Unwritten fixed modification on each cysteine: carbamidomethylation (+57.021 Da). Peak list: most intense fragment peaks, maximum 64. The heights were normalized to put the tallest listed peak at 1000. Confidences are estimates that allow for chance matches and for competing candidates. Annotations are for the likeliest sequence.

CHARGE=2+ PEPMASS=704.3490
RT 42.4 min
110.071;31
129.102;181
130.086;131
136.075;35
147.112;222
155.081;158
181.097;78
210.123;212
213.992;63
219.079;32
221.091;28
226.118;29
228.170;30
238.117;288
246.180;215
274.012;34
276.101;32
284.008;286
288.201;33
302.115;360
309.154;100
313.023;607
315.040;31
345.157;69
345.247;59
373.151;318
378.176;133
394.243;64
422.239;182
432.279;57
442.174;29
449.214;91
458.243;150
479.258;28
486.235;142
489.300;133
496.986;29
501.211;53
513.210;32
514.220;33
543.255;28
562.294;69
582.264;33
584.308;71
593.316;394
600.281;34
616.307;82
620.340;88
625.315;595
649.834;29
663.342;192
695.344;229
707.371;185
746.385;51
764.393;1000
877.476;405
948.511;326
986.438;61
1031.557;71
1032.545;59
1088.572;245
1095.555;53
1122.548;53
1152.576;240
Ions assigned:
129.102: y(1)-H2O
130.086: y(1)-NH3
147.112: y(1)
155.081: internal PG
219.079: internal M(ox)A
228.170: y(2)-H2O
238.117: b(3)-H2O
246.180: y(2)
276.101: internal GM(ox)A
302.115: internal PGM(ox)
345.247: y(3)
373.151: internal PGM(ox)A
432.279: y(4)
442.174: b(5)-H2O
486.235: internal PGM(ox)AL
489.300: y(5)
513.210: b(6)-H2O
543.255: internal PGM(ox)ALG
593.316: y(13)-CH4SO^2
616.307: y(13)-H2O^2
620.340: y(6)
625.315: y(13)^2
695.344: p-H2O^2
707.371: y(7)
746.385: y(8)-H2O
764.393: y(8)
877.476: y(9)
948.511: y(10)
1031.557: y(11)-CH4SO
1088.572: y(12)-CH4SO
1095.555: y(11)
1152.576: y(12)
Best candidate: GTPGM(ox)ALGSMGSVVK
Estimated confidence: 99%
Modified residues: oxidation on M5
Matched intensity: 68%
Bond coverage: 13 of 14
Protein match: Transcription factor SOX-2 (SOX2, P48431)
Residues: 231-245
Organism: Homo sapiens
Observed mass: 1406.683 Da

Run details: Sample organism: Homo sapiens. Fragmentation | HCD.